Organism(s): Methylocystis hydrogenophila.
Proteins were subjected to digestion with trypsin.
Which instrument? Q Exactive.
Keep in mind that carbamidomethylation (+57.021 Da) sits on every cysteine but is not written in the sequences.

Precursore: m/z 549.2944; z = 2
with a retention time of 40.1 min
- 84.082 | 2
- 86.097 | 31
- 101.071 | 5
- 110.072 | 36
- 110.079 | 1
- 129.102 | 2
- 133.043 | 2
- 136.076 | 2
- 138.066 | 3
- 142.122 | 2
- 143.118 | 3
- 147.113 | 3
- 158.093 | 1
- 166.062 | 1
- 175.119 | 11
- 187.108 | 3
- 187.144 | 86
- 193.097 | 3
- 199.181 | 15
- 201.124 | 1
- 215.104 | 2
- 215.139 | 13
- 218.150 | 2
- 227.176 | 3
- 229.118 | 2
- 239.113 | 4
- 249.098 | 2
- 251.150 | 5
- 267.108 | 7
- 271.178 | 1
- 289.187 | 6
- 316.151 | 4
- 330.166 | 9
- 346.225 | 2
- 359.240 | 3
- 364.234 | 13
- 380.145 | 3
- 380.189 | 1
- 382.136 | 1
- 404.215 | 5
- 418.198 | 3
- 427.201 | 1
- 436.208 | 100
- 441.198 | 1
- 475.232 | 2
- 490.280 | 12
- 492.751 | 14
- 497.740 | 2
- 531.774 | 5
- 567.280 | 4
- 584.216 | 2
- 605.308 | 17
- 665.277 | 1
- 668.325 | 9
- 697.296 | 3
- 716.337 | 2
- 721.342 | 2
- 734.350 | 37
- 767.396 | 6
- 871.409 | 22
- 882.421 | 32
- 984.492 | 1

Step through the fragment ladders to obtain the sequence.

The uncharged mass of the precursor at m/z 549.2944 (2+) is 1096.574 Da.

y series, C-terminal end first, starting from the mass of water plus a proton (19.018):
y1 175.119: +156.101 = R
y3 359.240: +184.121 = possibly A + L/I
y4 490.280: +131.040 = M
y5 605.308: +115.028 = D
y6 734.350: +129.042 = E
y7 871.409: +137.059 = H
y8 984.492: +113.083 = L/I
From the last y ion to the whole peptide (MH+): 113.09 = L/I

b series from the N-terminal end, starting value H+ (1.007):
b2 227.176: +226.169 = possibly L/I + L/I
b3 364.234: +137.058 = H

Putting the steps together: LLHEDM[gap 184.121]R. This is not a full sequence. Read L as L or I.

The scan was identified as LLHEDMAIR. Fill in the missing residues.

184.121: AI, 184.121 by calculation
Calculated mass 1096.570 Da; observed 1096.574 Da.

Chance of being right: 90%
Assigned peaks: 86.097 Imm-L/I; 110.072 Imm-H; 158.093 y1-NH3; 175.119 y1; 199.181 a2; 227.176 b2; 239.113 HE-CO internal; 249.098 HE-H2O internal; 251.150 LH internal; 267.108 HE internal; 271.178 y2-NH3; 346.225 b3-H2O; 359.240 y3; 364.234 b3; 382.136 HED internal; 427.201 y7-H2O 2+; 436.208 y7 2+; 490.280 y4; 492.751 y8 2+; 605.308 y5; 716.337 y6-H2O; 734.350 y6; 871.409 y7; 984.492 y8
Likely also present: TIDVTYDAAK (2+), giving 147.113 y1; 215.139 b2; 218.150 y2; 289.187 y3; 330.166 b3; 404.215 y4; 567.280 y5; 668.325 y6; 767.396 y7; 882.421 y8